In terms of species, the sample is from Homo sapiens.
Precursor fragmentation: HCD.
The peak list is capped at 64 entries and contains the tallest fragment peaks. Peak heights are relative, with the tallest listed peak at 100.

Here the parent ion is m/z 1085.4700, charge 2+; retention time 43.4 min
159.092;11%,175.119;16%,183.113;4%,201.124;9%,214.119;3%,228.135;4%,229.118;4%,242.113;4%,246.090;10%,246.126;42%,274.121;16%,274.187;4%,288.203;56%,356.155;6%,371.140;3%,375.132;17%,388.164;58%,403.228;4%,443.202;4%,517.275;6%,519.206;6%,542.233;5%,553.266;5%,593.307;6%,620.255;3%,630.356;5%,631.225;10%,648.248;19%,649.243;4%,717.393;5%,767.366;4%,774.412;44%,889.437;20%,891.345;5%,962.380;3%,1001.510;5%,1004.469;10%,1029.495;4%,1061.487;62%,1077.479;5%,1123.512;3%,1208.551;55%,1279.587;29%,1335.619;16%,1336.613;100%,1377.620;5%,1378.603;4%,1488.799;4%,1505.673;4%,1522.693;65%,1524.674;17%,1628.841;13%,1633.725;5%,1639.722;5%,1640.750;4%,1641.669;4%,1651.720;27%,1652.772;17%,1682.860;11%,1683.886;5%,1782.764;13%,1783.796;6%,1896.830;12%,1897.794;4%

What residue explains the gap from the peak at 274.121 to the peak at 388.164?
For a gap of 114.043, the match is asparagine (N), with residue mass 114.043.

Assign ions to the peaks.
159.09 [immonium W], 175.12 [y1], 183.11 [internal SL-H2O], 201.12 [internal SL], 228.14 [internal IN], 229.12 [internal DI], 246.09 [internal NM], 246.13 [a2], 274.12 [b2], 288.20 [y2], 371.14 [b3-NH3], 375.13 [internal NME], 388.16 [b3], 403.23 [y3], 517.28 [y4], 519.21 [b4], 620.26 [a5], 630.36 [y5], 631.23 [b5-NH3], 648.25 [b5], 717.39 [y6], 774.41 [y7], 889.44 [y8], 891.35 [b7], 962.38 [b8], 1004.47 [y9], 1061.49 [y10], 1208.55 [y11], 1279.59 [y12], 1336.61 [y13], 1505.67 [y14-NH3], 1522.69 [y14], 1633.73 [y15-H2O], 1651.72 [y15], 1782.76 [y16], 1896.83 [y17]

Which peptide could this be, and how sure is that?
* C[Carbamidomethyl]INMEWGAFGDDGSLNDIR, probability 99%